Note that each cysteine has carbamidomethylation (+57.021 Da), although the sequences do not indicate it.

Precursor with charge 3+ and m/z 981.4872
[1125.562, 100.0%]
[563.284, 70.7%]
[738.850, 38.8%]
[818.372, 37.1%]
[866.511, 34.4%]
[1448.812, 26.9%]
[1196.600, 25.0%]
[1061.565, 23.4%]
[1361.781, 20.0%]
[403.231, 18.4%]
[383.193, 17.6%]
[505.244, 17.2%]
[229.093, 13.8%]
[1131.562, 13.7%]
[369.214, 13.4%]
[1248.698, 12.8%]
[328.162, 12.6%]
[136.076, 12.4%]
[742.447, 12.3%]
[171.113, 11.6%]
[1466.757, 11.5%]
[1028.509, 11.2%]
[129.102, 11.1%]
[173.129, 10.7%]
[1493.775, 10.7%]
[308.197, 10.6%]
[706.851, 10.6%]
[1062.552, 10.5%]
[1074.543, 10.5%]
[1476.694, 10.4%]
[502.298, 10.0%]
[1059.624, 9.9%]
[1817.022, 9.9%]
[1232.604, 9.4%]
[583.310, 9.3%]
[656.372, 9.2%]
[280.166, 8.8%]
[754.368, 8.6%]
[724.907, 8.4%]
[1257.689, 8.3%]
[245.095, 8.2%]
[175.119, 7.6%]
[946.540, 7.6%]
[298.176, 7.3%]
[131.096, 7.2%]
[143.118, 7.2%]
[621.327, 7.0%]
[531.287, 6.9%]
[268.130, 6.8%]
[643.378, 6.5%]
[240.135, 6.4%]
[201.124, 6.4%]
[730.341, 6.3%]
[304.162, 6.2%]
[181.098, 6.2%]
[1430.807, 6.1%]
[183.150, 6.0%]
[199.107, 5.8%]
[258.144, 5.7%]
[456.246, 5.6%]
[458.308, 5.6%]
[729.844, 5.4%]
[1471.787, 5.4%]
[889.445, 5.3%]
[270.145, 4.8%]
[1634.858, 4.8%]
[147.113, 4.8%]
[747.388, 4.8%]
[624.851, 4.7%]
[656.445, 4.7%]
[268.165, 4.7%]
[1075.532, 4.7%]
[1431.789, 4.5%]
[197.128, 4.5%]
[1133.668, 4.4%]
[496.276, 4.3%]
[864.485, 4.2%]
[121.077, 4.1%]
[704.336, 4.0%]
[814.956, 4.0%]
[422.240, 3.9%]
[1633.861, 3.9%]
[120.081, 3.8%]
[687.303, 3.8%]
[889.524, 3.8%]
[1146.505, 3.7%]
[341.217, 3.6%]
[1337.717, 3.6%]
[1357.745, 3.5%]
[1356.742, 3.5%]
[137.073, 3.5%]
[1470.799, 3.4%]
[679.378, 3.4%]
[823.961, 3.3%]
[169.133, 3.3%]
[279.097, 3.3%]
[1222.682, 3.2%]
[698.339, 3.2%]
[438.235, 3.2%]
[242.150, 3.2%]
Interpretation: KTTQALVFGIYDEPM(ox)TGGQCNLVVER
Chance of being right: 0.99
Elemental formula: C127H204N34O42S2
Calculated mass: 2941.4314 Da
Mass error: +2.8 ppm
Intensity explained: 24%
Bonds covered: 17 of 25
Organism: Arabidopsis thaliana
Residues whose order the peaks leave open: K1-L6, P14-M15, G18-Q19, C20-N21
Ion assignments: imm F (120.08) | imm Y (136.08) | y1 (175.12) | y2 (304.16) | y5++ (308.20) | y3 (403.23) | y4 (502.30) | b6 (643.38) | y13-CH4SO++ (706.85) | y13-H2O++ (729.84) | y13-NH3++ (730.34) | y13++ (738.85) | b7 (742.45) | y7 (889.45) | b8 (889.52) | b9 (946.54) | b10 (1059.62) | y9 (1074.54) | y9 M+1 (1075.53) | y10 (1131.56) | b11 (1222.68) | y11 (1232.60) | b12 (1337.72) | b13 (1466.76) | y13 (1476.69)

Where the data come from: The origin of the sample is Arabidopsis thaliana. The sample: material: aerial parts; treatment: wind 4 m/s for 5 min; genotype: MKK1-TurboID transgenic. Spectra from Orbitrap Fusion Lumos.